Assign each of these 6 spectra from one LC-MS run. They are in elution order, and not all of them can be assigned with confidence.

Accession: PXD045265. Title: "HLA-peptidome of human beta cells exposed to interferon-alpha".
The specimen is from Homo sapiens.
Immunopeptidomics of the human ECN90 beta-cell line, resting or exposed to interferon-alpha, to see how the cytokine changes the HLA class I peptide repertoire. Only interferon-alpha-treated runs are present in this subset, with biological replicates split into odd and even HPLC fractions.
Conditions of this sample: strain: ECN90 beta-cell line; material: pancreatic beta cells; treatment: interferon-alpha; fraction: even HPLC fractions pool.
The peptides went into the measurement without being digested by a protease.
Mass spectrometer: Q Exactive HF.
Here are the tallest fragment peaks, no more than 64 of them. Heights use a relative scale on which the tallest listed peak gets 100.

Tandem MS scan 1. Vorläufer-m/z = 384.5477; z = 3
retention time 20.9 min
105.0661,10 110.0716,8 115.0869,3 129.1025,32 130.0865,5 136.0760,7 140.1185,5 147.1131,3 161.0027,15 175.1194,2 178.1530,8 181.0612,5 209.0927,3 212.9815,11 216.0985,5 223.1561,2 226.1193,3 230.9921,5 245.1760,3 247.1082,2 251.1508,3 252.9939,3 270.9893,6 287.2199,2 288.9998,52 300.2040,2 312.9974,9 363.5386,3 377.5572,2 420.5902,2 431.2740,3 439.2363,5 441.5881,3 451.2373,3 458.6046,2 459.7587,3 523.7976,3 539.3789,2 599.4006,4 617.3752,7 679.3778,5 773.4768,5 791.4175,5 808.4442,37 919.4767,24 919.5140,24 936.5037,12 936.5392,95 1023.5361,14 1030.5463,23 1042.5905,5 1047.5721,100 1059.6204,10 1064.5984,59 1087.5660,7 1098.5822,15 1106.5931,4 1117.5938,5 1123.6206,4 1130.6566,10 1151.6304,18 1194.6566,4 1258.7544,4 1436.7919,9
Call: SQYRSVRQK, probability 99%
Peak identities:
- 1047.5721: y8-NH3
- 936.5392: y7
- 1064.5984: y8
- 129.1025: y1-H2O
- 919.5140: y7-NH3
- 1151.6304: precursor
- 136.0760: imm. Y
- 617.3752: y5
- 216.0985: b2
- 130.0865: y1-NH3
- 773.4768: y6
- 439.2363: b7++
- 431.2740: y3
- 147.1131: y1
- 523.7976: y8-H2O++

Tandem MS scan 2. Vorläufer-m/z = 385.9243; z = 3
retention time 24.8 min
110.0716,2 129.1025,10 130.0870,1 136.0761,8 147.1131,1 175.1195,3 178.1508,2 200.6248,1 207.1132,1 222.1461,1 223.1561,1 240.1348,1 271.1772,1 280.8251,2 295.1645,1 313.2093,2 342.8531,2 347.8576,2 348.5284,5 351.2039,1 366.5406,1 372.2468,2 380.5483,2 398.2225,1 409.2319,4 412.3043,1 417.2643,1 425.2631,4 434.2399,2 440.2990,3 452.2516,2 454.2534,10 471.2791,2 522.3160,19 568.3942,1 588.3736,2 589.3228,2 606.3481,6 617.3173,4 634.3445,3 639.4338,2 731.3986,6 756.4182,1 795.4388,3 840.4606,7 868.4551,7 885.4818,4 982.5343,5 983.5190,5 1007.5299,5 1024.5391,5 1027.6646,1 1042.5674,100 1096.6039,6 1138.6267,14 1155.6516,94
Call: RVIAKALEKK, probability 90%
Peak identities:
- 129.1025: y1-H2O
- 440.2990: b4
- 639.4338: b6
- 588.3736: y5
- 147.1131: y1
- 568.3942: b5
- 412.3043: a4
- 130.0870: y1-NH3
Likely co-fragmented peptide: RRSAYPHRL, 3+, precursor 385.89. Ions: b2 313.2093, y3 425.2631, b4 471.2791, y4 522.3160, b5 634.3445, b6 731.3986, y6 756.4182, b7 868.4551

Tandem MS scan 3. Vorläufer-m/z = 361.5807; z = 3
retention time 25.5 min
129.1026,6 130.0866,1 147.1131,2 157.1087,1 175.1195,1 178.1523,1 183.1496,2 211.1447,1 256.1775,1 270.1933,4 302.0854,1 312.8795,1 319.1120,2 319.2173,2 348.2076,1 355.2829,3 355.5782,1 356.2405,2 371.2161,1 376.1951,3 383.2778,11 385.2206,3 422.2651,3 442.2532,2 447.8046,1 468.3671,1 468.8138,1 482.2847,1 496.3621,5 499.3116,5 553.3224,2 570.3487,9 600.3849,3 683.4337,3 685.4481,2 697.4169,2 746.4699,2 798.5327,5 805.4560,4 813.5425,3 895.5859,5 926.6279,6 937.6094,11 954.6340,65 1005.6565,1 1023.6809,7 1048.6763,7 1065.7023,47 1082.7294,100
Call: RLLLQRKR, probability 55%; LRLLRQRK, probability 35%
Peak identities under the best match:
- 1082.7294: precursor
- 383.2778: b3
- 570.3487: y4-NH3
- 926.6279: y7
- 496.3621: b4
- 270.1933: b2
- 813.5425: y6
- 683.4337: y5-NH3
- 355.2829: a3
- 355.5782: precursor-H2O+++
- 468.3671: a4
- 157.1087: y1-H2O
- 175.1195: y1

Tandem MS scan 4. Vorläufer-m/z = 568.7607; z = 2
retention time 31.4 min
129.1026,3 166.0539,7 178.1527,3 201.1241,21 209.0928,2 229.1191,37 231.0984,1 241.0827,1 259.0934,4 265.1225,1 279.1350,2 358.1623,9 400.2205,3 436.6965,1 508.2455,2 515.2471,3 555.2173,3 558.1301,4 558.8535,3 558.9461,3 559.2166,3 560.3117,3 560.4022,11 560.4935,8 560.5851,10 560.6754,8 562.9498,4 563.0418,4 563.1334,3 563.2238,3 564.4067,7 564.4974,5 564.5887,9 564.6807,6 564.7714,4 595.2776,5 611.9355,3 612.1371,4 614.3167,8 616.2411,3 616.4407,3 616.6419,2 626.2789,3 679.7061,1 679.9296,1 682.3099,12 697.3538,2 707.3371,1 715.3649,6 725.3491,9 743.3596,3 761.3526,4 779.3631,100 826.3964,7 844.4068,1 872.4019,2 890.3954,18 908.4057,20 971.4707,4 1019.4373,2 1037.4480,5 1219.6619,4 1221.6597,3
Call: VEEPSSKDVM(+15.99), probability 99%
Peak identities:
- 779.3631: y7
- 229.1191: b2
- 201.1241: a2
- 908.4057: y8
- 890.3954: y8-H2O
- 682.3099: y6
- 358.1623: b3
- 614.3167: int(PSSKDV)
- 166.0539: y1
- 715.3649: y7-CH4SO
- 1037.4480: y9
- 595.2776: y5
- 971.4707: b9
- 259.0934: int(EE)
- 761.3526: y7-H2O
- 515.2471: int(PSSKD)
- 400.2205: int(PSSK)
- 1019.4373: y9-H2O
- 508.2455: y4
- 872.4019: b8
- 265.1225: y2
- 241.0827: int(EE-H2O)
- 844.4068: a8
- 231.0984: int(EE-CO)

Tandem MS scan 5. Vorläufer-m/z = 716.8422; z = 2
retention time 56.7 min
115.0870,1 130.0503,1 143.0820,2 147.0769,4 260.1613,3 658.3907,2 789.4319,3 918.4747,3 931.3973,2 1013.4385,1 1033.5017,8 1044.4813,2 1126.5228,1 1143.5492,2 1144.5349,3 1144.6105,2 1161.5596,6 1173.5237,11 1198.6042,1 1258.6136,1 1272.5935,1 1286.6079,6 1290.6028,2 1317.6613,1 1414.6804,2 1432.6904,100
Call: AAEQDEMRLELQ, probability 99%
Peak identities:
- 1173.5237: b10
- 1033.5017: y8
- 1286.6079: b11
- 1161.5596: y9
- 147.0769: y1
- 1144.5349: y9-NH3
- 918.4747: y7
- 260.1613: y2
- 789.4319: y6
- 1290.6028: y10
- 931.3973: b8
- 1044.4813: b9
- 658.3907: y5
- 143.0820: b2
- 1143.5492: y9-H2O
- 130.0503: y1-NH3
- 1258.6136: a11
- 1272.5935: y10-H2O
- 115.0870: a2

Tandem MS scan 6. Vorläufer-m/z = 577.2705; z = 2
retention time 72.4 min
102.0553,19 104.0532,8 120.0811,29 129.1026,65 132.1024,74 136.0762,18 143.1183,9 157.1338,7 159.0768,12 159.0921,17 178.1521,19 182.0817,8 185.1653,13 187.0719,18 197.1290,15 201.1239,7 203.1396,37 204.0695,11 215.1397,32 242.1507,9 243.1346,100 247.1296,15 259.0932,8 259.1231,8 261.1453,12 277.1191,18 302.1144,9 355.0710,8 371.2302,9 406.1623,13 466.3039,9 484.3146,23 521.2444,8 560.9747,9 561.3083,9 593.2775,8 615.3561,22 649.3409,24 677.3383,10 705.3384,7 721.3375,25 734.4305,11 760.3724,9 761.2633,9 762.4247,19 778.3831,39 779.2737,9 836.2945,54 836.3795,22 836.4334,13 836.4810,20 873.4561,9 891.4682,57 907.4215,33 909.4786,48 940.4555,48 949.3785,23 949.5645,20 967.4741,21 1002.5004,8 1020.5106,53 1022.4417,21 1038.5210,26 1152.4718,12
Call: GEMKFQWDL, probability 99%
Peak identities:
- 132.1024: y1
- 907.4215: b7
- 120.0811: imm. F
- 721.3375: b6
- 967.4741: y7
- 1022.4417: b8
- 102.0553: imm. E
- 187.0719: b2
- 159.0921: imm. W
- 247.1296: y2
- 836.4334: y6
- 159.0768: a2
- 104.0532: imm. M
- 593.2775: b5
Likely co-fragmented peptide: LEKLMFEEL, 2+, precursor 576.30. Ions: b2 243.1346, y2 261.1453, b3 371.2302, b4 484.3146, b5 615.3561, b6 762.4247, b7 891.4682, y7 909.4786, b8 1020.5106, y8 1038.5210